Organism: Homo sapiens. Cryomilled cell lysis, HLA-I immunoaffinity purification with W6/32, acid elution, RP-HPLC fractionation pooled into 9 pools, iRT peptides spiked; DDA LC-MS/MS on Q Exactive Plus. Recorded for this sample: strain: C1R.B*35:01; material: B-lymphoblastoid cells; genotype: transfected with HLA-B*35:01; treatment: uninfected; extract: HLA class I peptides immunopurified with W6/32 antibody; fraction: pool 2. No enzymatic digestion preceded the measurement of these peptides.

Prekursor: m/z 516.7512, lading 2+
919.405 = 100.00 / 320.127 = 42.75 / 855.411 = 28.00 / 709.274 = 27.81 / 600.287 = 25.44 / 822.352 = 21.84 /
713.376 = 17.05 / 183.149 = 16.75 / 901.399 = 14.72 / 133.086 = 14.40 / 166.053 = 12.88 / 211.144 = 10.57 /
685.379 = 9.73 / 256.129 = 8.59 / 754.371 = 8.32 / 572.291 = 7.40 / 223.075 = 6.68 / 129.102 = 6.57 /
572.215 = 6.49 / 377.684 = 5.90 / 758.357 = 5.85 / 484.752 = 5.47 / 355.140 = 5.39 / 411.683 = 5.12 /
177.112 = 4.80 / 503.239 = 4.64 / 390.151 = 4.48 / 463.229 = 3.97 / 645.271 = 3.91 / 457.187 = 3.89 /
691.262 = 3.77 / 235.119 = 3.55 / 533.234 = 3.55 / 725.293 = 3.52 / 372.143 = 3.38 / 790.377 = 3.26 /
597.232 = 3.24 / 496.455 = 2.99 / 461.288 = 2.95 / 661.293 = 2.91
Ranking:
* IPLHDHPGM(ox) | 99%
Molecular formula: C45H69N13O13S
Precursor error: +1.9 ppm
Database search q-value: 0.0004
Protein: 2-aminoethanethiol dioxygenase (ADO, Q96SZ5)
Observed mass: 1031.488 Da
Residues the ladder does not order: none
Matched peaks: 166.053 -> y1+ | 183.149 -> a2+ | 211.144 -> b2+ | 223.075 -> y2+ | 235.119 -> HP internal | 256.129 -> y3-CH4SO+ | 320.127 -> y3+ | 355.140 -> y6++ | 390.151 -> HDH internal | 411.683 -> y7++ | 457.187 -> y4+ | 461.288 -> b4+ | 463.229 -> PLHD internal | 484.752 -> parent-CH4SO++ | 503.239 -> LHDH internal | 572.215 -> y5+ | 600.287 -> PLHDH internal | 645.271 -> y6-CH4SO+ | 685.379 -> a6+ | 691.262 -> y6-H2O+ | 709.274 -> y6+ | 713.376 -> b6+ | 758.357 -> y7-CH4SO+ | 822.352 -> y7+ | 855.411 -> y8-CH4SO+ | 901.399 -> y8-H2O+ | 919.405 -> y8+